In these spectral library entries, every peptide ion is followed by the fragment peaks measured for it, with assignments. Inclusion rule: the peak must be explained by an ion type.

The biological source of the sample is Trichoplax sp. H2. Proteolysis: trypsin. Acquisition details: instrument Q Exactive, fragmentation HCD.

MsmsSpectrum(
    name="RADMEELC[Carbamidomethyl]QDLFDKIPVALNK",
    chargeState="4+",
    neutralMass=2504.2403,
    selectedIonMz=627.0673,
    ions=[(197.128, 14, "internal PV"), (201.123, 9, "internal DL-CO"), (229.116, 8, "internal DL"), (244.128, 25, "y2-NH3"), (261.154, 29, "y2"), (268.164, 22, "internal PVA"), (289.094, 10, "internal C[Carbamidomethyl]Q"), (321.201, 29, "y6++"), (343.170, 30, "b3"), (374.238, 12, "y3"), (381.247, 8, "internal IPVA"), (391.197, 7, "internal FDK"), (404.122, 17, "internal C[Carbamidomethyl]QD"), (445.274, 27, "y4"), (474.210, 31, "b4"), (517.206, 7, "internal LC[Carbamidomethyl]QD"), (544.344, 8, "y5"), (603.252, 43, "b5"), (641.394, 100, "y6"), (686.891, 8, "y12++"), (704.298, 15, "a6"), (732.292, 96, "b6"), (742.413, 10, "y13-NH3++"), (750.922, 12, "y13++"), (830.934, 20, "y14++"), (845.377, 36, "b7"), (1005.401, 7, "b8"), (1248.480, 7, "b10"), (1623.681, 8, "b13")]
)
Confidence: almost certain, 99%

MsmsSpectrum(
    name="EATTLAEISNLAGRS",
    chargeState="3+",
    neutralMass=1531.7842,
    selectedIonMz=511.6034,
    ions=[(173.092, 27, "a2"), (201.086, 26, "b2"), (245.124, 14, "y2-NH3"), (314.170, 9, "internal LAE"), (319.172, 52, "y3"), (385.168, 15, "b4-H2O"), (390.209, 100, "y4"), (498.254, 16, "b5-H2O"), (503.291, 30, "y5"), (617.336, 33, "y6"), (687.339, 17, "y7-NH3"), (704.368, 43, "y7"), (817.445, 16, "y8")]
)
Confidence: almost certain, 99%

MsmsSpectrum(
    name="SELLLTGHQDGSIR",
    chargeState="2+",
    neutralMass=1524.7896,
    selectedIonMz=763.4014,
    ions=[(175.118, 28, "y1"), (189.086, 13, "a2"), (199.071, 14, "b2-H2O"), (217.081, 60, "b2"), (323.145, 20, "internal GHQ"), (330.165, 100, "b3"), (406.699, 6, "y7++"), (432.253, 29, "y4"), (443.247, 36, "b4"), (485.738, 7, "y9++"), (542.279, 17, "y10++"), (598.820, 16, "y11++"), (655.359, 17, "y12++"), (675.341, 11, "y6"), (754.383, 6, "precursor-H2O++"), (812.397, 18, "y7"), (869.422, 40, "y8"), (970.470, 48, "y9"), (1083.544, 41, "y10"), (1094.538, 5, "b10"), (1196.630, 16, "y11")]
)
Confidence: almost certain, 99%

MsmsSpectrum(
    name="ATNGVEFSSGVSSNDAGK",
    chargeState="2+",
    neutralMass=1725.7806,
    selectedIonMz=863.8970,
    ions=[(129.102, 24, "y1-H2O"), (145.096, 11, "a2"), (172.072, 25, "internal NG"), (173.092, 18, "b2"), (204.134, 27, "y2"), (269.124, 13, "b3-H2O"), (271.140, 45, "internal NGV"), (275.171, 27, "y3"), (326.145, 17, "b4-H2O"), (344.156, 63, "b4"), (390.198, 22, "y4"), (400.182, 13, "internal NGVE"), (415.229, 53, "a5"), (425.214, 21, "b5-H2O"), (426.196, 21, "b5-NH3"), (443.224, 18, "b5"), (504.243, 24, "y5"), (554.258, 12, "b6-H2O"), (555.240, 13, "b6-NH3"), (572.260, 8, "b6"), (591.271, 27, "y6"), (678.305, 100, "y7"), (777.368, 16, "y8"), (834.392, 49, "y9"), (921.426, 67, "y10"), (1008.455, 71, "y11"), (1155.523, 53, "y12"), (1266.567, 21, "y13-H2O"), (1284.568, 94, "y13"), (1383.641, 13, "y14")]
)
Confidence: almost certain, 99%

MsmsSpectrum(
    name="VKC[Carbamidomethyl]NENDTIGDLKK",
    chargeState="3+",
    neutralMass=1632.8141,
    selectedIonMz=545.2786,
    ions=[(129.102, 100, "y1-H2O"), (130.086, 7, "y1-NH3"), (147.113, 16, "y1"), (187.144, 10, "internal TI-CO"), (215.139, 3, "internal TI"), (228.170, 7, "b2"), (242.186, 7, "internal LK"), (275.208, 10, "y2"), (286.139, 7, "internal IGD"), (388.291, 16, "y3"), (404.125, 2, "internal C[Carbamidomethyl]NE"), (430.681, 6, "b7++"), (472.202, 3, "b8-H2O++"), (472.694, 3, "b8-NH3++"), (481.203, 2, "b8++"), (560.340, 43, "y5"), (673.426, 21, "y6"), (695.324, 5, "y12-NH3++"), (745.333, 3, "b6"), (774.464, 8, "y7"), (860.356, 6, "b7"), (889.492, 5, "y8"), (943.383, 2, "b8-H2O"), (944.385, 3, "b8-NH3"), (961.405, 5, "b8")]
)
Confidence: almost certain, 99%